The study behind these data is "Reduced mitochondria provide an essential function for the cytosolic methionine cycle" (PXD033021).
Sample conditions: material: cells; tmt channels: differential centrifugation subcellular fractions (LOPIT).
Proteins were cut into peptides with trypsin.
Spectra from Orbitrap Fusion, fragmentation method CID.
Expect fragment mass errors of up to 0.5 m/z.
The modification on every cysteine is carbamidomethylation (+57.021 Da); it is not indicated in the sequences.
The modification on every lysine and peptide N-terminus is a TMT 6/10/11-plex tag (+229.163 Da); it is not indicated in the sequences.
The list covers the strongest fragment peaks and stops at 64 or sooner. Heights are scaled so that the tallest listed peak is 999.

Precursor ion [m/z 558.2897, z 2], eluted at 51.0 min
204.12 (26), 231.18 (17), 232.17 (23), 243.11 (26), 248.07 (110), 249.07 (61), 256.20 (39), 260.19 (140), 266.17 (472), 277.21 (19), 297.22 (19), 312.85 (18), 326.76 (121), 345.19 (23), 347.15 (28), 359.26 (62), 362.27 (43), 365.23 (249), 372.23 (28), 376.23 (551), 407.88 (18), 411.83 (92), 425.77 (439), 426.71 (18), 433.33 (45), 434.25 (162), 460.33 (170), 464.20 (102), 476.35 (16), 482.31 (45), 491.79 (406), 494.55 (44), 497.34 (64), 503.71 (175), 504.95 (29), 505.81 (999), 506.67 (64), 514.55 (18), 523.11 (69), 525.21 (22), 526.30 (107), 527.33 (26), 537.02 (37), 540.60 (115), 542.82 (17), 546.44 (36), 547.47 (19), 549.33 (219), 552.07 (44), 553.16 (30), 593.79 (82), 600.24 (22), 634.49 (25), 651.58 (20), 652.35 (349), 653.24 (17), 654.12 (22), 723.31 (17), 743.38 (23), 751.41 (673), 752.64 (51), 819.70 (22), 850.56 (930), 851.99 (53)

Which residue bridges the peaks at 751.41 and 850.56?
Subtraction gives 99.15, which matches the residue mass of valine (V) (99.07).

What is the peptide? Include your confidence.
DHAVVVCS
Conf.: confident

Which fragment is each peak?
y2	266.17
y3	365.23
y4	464.20
b1	345.19
b2	482.31
b4	652.35
b4++	326.76
b5	751.41
b5++	376.23
b6	850.56
b6++	425.77
b7++	505.81
y2-H2O	248.07
y3-H2O	347.15
parent-H2O++	549.33
b4 isotope	653.24

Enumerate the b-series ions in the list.
b1, b2, b4, b5, b6 and b7.

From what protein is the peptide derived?
rRNA 2'-O-methyltransferase fibrillarin (PAPYR_3237, A0ABQ8UQ75), residues 295 to 302.

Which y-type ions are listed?
y2, y3 and y4.